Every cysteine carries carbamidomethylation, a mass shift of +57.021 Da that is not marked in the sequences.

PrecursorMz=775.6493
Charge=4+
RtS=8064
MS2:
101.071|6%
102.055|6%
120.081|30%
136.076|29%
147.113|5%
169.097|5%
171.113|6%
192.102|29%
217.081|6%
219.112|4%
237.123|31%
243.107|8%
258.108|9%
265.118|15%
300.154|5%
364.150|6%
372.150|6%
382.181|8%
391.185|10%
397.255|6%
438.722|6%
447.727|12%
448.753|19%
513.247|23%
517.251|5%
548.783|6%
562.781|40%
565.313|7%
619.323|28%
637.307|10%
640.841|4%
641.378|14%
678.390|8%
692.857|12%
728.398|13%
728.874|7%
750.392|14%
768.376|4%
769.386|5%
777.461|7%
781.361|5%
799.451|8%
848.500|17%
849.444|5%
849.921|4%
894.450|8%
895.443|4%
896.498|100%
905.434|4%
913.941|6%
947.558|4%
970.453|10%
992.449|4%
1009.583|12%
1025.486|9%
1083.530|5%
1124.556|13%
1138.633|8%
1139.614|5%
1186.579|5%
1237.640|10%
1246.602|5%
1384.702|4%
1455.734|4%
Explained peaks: 147.11 -> y1 +K | 397.26 -> y3 +HI | 641.38 -> y5 +PF | 799.45 -> y7 +AS | 896.50 -> y8 +P | 448.75 -> y8^2 | 1009.58 -> y9 +I | 1138.63 -> y10 +E | 265.12 -> b2 +YT | 781.36 -> b8 | 391.19 -> b8^2 | 1186.58 -> b22^2 | 382.18 -> b8-H2O^2 | 237.12 -> a2 | 169.10 -> int PA | 219.11 -> int FA | 243.11 -> int NQ | 258.11 -> int QE | 372.15 -> int NQE | 517.25 -> int PPGAGH | 637.31 -> int PASPFH | 101.07 -> imm Q | 102.06 -> imm E | 120.08 -> imm F | 136.08 -> imm Y
Sequence: YTPPGAGHYTIMVLFANQEIPASPFHIK (prob. 0.90)
Modified residues: none
Chemical formula: C146H215N35O38S
Monoisotopic mass: 3098.5688 Da
Error: -0.2 ppm
Bond coverage: 10 of 27
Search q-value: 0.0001
From protein: Filamin-C (Flnc, Q8VHX6)
Residues: 834-861
Organism: Mus musculus
Further peaks fit a co-eluting peptide: QGQYSPM(+15.99)AIEEQVAVIYAGVR [z=3] - 565.31 -> y5 | 678.39 -> y6 | 777.46 -> y7 | 848.50 -> y8 | 992.45 -> b9

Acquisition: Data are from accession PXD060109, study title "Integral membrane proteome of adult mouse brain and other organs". Organism(s): Mus musculus. The sample: genotype: wild type; material: bladder; extract: integral membrane fraction (carbonate-extracted); time: adult. Digested with trypsin.